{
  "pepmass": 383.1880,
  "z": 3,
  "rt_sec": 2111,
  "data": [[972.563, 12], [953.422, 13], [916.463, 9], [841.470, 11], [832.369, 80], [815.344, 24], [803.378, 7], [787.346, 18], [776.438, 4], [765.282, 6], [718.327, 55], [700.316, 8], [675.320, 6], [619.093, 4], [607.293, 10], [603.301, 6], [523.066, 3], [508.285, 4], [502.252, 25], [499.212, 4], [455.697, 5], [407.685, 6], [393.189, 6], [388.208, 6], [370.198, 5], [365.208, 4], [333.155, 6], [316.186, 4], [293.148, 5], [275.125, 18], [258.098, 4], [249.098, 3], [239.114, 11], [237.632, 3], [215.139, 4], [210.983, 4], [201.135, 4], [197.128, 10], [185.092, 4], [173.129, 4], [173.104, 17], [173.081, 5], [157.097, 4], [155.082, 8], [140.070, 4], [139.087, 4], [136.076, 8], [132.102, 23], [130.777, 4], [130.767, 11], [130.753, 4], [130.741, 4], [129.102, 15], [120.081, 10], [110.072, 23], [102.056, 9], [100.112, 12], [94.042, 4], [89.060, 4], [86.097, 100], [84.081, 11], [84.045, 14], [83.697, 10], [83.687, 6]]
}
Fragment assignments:
immonium L/I: 86.097
immonium H: 110.072
y1+: 132.102
internal PS-CO: 157.097
internal PS: 185.092
b2+: 275.125
b5-H2O++: 293.148
y3+: 316.186
b3-H2O+: 370.198
b3+: 388.208
b7-H2O++: 407.685
b4+: 502.252
b5+: 603.301
b6-H2O+: 700.316
b6+: 718.327
b7-NH3+: 815.344
b7+: 832.369
Peptide candidates:
* HHINTDNPSL - confident, 99%
Modified residues: none
Chemical formula: C48H74N16O17
Monoisotopic mass: 1146.5418 Da
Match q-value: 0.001
Protein match: Protein mono-ADP-ribosyltransferase PARP3 (PARP3, Q9Y6F1)
Measured neutral mass: 1146.542 Da
Order not fixed by the main ion series: P8-S9

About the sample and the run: Taxonomy: Homo sapiens. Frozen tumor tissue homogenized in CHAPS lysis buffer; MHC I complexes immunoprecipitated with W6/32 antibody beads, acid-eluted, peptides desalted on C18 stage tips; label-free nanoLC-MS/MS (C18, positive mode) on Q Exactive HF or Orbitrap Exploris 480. Conditions of this sample: material: lung tumor tissue; clinical group: non-small cell lung carcinoma; extract: MHC class I immunoprecipitation (W6/32), eluted peptides. No digest: the peptides were measured without adding a protease.